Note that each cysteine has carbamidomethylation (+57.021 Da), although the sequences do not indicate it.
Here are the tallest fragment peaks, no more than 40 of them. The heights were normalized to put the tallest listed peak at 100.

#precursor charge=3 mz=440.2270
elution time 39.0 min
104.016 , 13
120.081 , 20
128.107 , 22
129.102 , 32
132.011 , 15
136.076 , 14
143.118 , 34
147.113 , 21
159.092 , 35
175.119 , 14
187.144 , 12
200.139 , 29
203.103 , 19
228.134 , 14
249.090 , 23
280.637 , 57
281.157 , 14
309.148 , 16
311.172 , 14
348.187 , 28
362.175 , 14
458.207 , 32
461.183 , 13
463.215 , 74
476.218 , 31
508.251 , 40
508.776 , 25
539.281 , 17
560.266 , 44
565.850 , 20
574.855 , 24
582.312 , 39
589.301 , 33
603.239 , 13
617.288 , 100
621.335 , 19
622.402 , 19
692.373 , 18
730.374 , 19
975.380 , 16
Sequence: NLTM[+15.9949]ILGPN[+0.9840]GSGK
Chance of being right: 0.98
Precursor error: -0.5 ppm; Matched intensity: 55%; Protein's organism: Caenorhabditis elegans; Measured neutral mass: 1317.659 Da; Residues the ladder does not order: N1-L2, T3-M4, G10-G12
Identified fragments: y1-18 129.102, y1 147.113, a2 200.139, b2 228.134, int TM[+15.9949] 249.090, y6^2+ 280.637, y7^2+ 309.148, b3-18 311.172, y4 348.187, int LTM[+15.9949] 362.175, b4-18 458.207, y5 463.215, b4 476.218, y6 560.266, b5 589.301, y7 617.288, y8 730.374

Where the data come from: Organism: Caenorhabditis elegans. enzyme=trypsin. Instrument = Orbitrap Ascend.